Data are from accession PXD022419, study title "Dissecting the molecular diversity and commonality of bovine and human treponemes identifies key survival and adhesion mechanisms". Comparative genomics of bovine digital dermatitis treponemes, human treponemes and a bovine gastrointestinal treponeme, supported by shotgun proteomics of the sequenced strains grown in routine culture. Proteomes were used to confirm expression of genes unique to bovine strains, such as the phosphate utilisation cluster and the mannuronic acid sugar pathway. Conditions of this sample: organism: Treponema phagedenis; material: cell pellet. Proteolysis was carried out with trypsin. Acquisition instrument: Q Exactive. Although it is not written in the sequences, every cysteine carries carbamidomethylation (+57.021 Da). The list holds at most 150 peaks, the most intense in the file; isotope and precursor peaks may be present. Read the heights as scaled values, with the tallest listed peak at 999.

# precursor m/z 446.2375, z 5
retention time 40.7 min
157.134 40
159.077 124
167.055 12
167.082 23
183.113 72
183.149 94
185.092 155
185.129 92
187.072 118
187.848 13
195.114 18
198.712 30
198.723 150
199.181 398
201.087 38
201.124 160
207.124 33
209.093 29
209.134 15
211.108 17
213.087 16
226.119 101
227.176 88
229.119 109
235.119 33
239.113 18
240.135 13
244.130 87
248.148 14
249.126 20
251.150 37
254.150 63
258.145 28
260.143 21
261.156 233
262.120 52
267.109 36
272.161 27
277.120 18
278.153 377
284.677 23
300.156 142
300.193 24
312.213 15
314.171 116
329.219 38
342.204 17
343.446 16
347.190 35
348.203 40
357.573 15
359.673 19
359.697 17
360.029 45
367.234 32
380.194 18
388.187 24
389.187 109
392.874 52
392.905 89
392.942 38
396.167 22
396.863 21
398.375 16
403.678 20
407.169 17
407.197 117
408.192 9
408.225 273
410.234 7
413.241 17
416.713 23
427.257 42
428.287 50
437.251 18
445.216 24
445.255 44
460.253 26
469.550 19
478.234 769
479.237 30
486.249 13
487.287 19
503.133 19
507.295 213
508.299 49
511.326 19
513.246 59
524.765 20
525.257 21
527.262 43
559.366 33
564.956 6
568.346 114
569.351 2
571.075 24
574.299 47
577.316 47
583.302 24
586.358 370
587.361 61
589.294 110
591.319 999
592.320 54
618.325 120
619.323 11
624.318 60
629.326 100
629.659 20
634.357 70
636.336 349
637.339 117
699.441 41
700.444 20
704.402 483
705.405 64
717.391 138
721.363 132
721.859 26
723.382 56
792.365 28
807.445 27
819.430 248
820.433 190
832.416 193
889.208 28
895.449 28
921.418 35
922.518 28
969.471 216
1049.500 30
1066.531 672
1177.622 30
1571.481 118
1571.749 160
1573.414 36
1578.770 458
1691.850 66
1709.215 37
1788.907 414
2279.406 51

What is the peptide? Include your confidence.
LIDPPLHEFVPHDKEGQQK (99%)

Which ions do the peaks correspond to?
a(2) = 199.181; b(2) = 227.176; y(2)-NH3 = 258.145; b(3) = 342.204; int PLH = 348.203; int LHE = 380.194; y(7)++ = 416.713; int PPLH = 445.255; y(4) = 460.253; int HEFV = 513.246; y(9)-H2O++ = 524.765; y(9)-NH3++ = 525.257; int LHEF = 527.262; y(10)-H2O++ = 574.299; y(10)++ = 583.302; y(5) = 589.294; int PLHEF = 624.318; y(16)+++ = 629.326; y(16)+++ iso1 = 629.659; y(6) = 717.391; y(12)++ = 721.363; y(12)++ iso1 = 721.859; int PLHEFV = 723.382; y(7) = 832.416; y(8) = 969.471; y(9)-NH3 = 1049.500; y(9) = 1066.531; y(13) = 1578.770; y(14) = 1691.850; y(15) = 1788.907
Further peaks fit a co-eluting peptide: ADIIAEMK/2 at m/z 445.74, with b(2) = 187.072; y(2) = 278.153; b(3) = 300.156; y(3) = 407.197; b(4) = 413.241; y(4) = 478.234; y(5) = 591.319; y(6) = 704.402; y(7) = 819.430